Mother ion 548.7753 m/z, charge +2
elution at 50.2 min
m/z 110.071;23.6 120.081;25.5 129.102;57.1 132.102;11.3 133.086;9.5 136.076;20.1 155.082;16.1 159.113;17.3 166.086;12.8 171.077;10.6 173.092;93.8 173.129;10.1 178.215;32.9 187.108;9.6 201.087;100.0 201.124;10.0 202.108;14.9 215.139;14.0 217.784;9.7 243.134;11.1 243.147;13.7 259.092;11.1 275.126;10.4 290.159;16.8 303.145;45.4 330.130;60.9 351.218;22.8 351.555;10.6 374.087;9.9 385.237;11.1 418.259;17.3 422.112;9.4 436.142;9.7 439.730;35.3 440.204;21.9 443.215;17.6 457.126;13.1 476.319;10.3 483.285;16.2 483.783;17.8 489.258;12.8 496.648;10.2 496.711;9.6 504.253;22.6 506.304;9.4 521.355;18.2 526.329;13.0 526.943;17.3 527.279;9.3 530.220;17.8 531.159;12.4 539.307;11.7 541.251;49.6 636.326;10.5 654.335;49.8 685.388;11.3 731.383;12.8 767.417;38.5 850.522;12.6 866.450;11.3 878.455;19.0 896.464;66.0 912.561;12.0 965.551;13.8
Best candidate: AEELLTHHF (99%)
Mods: none | Formula: C50H73N13O15 | Cleavages seen: 7 of 8 | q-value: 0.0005 | Taxon: Homo sapiens | Neutral mass: 1095.536 Da
Peaks accounted for: 166.086 (y1), 303.145 (y2), 440.204 (y3), 541.251 (y4), 654.335 (y5), 767.417 (y6), 896.464 (y7), 201.087 (b2), 330.130 (b3), 443.215 (b4), 636.326 (y5-H2O), 878.455 (y7-H2O), 439.730 (y7-H2O++), 504.253 (y8-H2O++), 173.092 (a2), 215.139 (int. LT), 243.134 (int. EL), 259.092 (int. EE), 275.126 (int. HH), 489.258 (int. LTHH), 110.071 (immonium H), 120.081 (immonium F)

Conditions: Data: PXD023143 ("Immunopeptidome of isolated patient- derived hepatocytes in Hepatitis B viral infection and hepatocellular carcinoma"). The origin of the sample is Homo sapiens. Sample conditions: extract: HLA-I bound peptides (immunoprecipitation). Protease: none. Peptides were fragmented with HCD and the spectra were recorded on Orbitrap Fusion Lumos.